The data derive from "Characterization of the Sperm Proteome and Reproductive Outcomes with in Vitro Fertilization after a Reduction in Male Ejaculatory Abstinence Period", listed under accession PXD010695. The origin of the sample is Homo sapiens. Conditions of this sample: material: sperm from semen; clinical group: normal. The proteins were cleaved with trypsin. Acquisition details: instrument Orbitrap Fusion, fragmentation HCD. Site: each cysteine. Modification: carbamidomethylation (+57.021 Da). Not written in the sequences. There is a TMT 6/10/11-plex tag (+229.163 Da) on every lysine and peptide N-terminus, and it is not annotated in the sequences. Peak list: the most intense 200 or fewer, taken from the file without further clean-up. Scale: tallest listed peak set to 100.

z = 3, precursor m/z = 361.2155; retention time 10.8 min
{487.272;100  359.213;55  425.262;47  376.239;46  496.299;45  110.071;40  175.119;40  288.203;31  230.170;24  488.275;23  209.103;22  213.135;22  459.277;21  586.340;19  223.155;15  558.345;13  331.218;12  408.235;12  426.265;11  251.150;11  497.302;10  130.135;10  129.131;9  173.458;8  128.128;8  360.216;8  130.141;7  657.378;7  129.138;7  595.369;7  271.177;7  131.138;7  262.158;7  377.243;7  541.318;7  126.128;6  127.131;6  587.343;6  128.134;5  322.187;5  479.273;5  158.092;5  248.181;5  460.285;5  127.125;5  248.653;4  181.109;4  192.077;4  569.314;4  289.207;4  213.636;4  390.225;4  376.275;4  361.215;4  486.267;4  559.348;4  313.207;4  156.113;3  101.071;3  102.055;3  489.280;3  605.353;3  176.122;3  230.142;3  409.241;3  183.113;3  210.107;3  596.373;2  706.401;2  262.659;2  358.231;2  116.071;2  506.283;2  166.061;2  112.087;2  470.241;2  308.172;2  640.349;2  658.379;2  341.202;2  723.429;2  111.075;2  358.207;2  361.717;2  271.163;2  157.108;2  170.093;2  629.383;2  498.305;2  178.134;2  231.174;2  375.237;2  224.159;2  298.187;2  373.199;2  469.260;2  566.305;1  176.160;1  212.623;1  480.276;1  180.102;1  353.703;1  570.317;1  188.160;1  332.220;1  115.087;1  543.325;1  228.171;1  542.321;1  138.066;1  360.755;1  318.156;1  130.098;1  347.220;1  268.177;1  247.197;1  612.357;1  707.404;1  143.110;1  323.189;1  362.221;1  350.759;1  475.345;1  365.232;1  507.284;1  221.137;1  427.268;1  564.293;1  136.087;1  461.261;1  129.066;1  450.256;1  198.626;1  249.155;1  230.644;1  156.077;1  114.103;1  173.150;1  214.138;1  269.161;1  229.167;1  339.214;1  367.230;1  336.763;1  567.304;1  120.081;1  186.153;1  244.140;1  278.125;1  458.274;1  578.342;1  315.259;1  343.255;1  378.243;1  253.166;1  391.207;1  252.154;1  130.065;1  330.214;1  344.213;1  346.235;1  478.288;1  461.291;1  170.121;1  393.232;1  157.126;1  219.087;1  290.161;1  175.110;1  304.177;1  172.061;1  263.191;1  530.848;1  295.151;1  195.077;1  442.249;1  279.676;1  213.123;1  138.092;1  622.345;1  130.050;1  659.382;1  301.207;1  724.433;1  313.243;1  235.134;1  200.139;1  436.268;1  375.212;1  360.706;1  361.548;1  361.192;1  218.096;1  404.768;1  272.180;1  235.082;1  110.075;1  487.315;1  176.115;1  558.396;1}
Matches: {"EQVAHIR": "99%"}
Modified residues: only the fixed ones; Theoretical neutral mass: 1080.6243 Da; Intensity explained: 79%; Bonds covered: 6 of 6; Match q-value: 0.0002; Protein match: Serine/threonine-protein kinase 38-like (STK38L, Q9Y2H1); Taxon: Homo sapiens; Order not fixed by the main ion series: none
Annotated peaks: {"487.272": "b2+", "359.213": "b1+", "425.262": "y3+", "496.299": "y4+", "110.071": "Imm-H", "175.119": "y1+", "288.203": "y2+", "230.170": "cleaved tag", "488.275": "b2+ iso1", "209.103": "internal-AH", "213.135": "y3++", "459.277": "a2+", "586.340": "b3+", "223.155": "internal-HI-CO", "558.345": "a3+", "331.218": "a1+", "408.235": "y3-NH3+", "426.265": "y3+ iso1", "251.150": "internal-HI", "497.302": "y4+ iso1", "130.135": "reporter ion", "129.131": "reporter ion", "128.128": "reporter ion", "360.216": "b1+ iso1", "130.141": "reporter ion", "657.378": "b4+", "129.138": "reporter ion", "595.369": "y5+", "271.177": "y2-NH3+", "131.138": "reporter ion", "541.318": "parent++", "126.128": "reporter ion", "127.131": "reporter ion", "587.343": "b3+ iso1", "128.134": "reporter ion", "322.187": "internal-AHI", "479.273": "y4-NH3+", "158.092": "y1-NH3+", "127.125": "reporter ion", "248.653": "y4++", "181.109": "internal-AH-CO", "569.314": "b3-NH3+", "289.207": "y2+ iso1", "213.636": "y3++ iso1", "361.215": "parent+++", "559.348": "a3+ iso1", "101.071": "Imm-Q", "102.055": "Imm-E", "489.280": "b2+ iso2", "176.122": "y1+ iso1", "409.241": "y3-NH3+ iso1", "210.107": "internal-AH iso1", "596.373": "y5+ iso1", "706.401": "y6-NH3+", "112.087": "Imm-R-NH3", "470.241": "b2-NH3+", "308.172": "internal-VAH", "640.349": "b4-NH3+", "658.379": "b4+ iso1", "723.429": "y6+", "111.075": "Imm-H iso1", "157.108": "y1-H2O+", "629.383": "a4+", "498.305": "y4+ iso2", "231.174": "cleaved tag iso1", "224.159": "internal-HI-CO iso1", "298.187": "y5++", "469.260": "b2-H2O+", "480.276": "y4-NH3+ iso1", "353.703": "y6-NH3++", "570.317": "b3-NH3+ iso1", "332.220": "a1+ iso1", "707.404": "y6-NH3+ iso1", "323.189": "internal-AHI iso1", "427.268": "y3+ iso2", "249.155": "y4++ iso1", "214.138": "y3++ iso2", "578.342": "y5-NH3+", "252.154": "internal-HI iso1", "478.288": "y4-H2O+", "659.382": "b4+ iso2", "724.433": "y6+ iso1", "361.548": "parent+++ iso1", "272.180": "y2-NH3+ iso1"}